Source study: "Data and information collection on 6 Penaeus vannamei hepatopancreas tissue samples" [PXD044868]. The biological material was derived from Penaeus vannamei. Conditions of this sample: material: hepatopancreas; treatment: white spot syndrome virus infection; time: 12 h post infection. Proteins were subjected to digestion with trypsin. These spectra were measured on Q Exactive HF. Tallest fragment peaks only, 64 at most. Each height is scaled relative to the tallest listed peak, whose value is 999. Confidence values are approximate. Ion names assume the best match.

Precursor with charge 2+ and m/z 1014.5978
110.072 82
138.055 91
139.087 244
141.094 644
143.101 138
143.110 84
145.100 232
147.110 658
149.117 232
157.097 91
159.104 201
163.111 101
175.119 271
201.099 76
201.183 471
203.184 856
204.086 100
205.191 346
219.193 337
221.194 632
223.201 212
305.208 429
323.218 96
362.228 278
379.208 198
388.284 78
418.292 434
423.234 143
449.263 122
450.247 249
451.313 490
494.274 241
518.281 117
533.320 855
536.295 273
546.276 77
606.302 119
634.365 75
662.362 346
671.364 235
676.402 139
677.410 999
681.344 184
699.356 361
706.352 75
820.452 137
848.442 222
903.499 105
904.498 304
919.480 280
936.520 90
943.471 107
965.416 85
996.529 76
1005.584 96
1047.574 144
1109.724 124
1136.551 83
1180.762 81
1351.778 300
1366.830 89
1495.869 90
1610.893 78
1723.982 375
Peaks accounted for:
- 451.313: y1
- 677.410: y3
- 1109.724: y4
- 1180.762: y5
- 1366.830: y6
- 1495.869: y7
- 1610.893: y8
- 418.292: b1
- 533.320: b2
- 662.362: b3
- 848.442: b4
- 919.480: b5
- 1351.778: b6
- 676.402: b6 2+
- 634.365: a3
- 820.452: a4
- 1005.584: precursor-H2O 2+
Top hit: [iTRAQ8plex]-LDEWAK[iTRAQ8plex]PEK[iTRAQ8plex]
Confidence: 99%
Lower-ranked matches: none
PTMs: an iTRAQ 8-plex tag on the N-terminus, an iTRAQ 8-plex tag on K6 and an iTRAQ 8-plex tag on K9 | Chemical formula: C72[13C]21H150N21[15N]3O25 | Mass error: -0.4 ppm | Order taken from the database: P7-E8